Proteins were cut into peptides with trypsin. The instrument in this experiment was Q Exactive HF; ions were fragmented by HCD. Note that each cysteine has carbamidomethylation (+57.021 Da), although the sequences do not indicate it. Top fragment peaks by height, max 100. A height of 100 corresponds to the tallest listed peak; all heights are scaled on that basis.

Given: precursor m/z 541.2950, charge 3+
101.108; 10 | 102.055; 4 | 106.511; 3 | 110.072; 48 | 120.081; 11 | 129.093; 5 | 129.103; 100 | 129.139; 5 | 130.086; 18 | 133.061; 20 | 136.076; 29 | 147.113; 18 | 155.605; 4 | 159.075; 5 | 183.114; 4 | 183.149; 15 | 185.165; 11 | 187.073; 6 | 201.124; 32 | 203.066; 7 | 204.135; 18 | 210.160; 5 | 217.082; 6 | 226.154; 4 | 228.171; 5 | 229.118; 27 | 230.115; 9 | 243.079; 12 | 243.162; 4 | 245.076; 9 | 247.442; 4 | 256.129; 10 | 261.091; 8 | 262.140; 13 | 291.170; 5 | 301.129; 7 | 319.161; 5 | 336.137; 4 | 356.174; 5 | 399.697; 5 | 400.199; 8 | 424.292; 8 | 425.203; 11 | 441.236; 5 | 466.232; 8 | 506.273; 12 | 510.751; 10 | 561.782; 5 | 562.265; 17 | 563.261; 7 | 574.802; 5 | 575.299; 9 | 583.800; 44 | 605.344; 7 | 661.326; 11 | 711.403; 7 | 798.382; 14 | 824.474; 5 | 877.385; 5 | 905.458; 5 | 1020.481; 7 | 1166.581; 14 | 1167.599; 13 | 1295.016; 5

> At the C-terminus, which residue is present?
K (lysine).

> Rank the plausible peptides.
KVEVPGTIHVHYDK - firm, 99%

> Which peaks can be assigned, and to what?
101.108 -> a1, 102.055 -> imm. E, 110.072 -> imm. H, 129.103 -> y1-H2O, 130.086 -> y1-NH3, 136.076 -> imm. Y, 147.113 -> y1, 210.160 -> b2-H2O, 228.171 -> b2, 256.129 -> int PGT, 262.140 -> y2, 399.697 -> y6²⁺, 400.199 -> int VHY, 425.203 -> y3, 506.273 -> int PGTIH, 562.265 -> y4, 574.802 -> y10-H2O²⁺, 575.299 -> y10-NH3²⁺, 583.800 -> y10²⁺, 605.344 -> int PGTIHV, 661.326 -> y5, 711.403 -> b7, 798.382 -> y6, 824.474 -> b8, 1166.581 -> y10

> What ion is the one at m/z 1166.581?
The ion observed at m/z 1166.581 is y10. It represents the last 10 residues (PGTIHVHYDK), charge 1+.

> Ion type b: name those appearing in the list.
b2, b7 and b8.

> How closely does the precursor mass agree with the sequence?
Theory gives m/z 541.2947; the error is then +0.5 ppm.

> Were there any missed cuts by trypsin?
Total missed: 1 (after K1).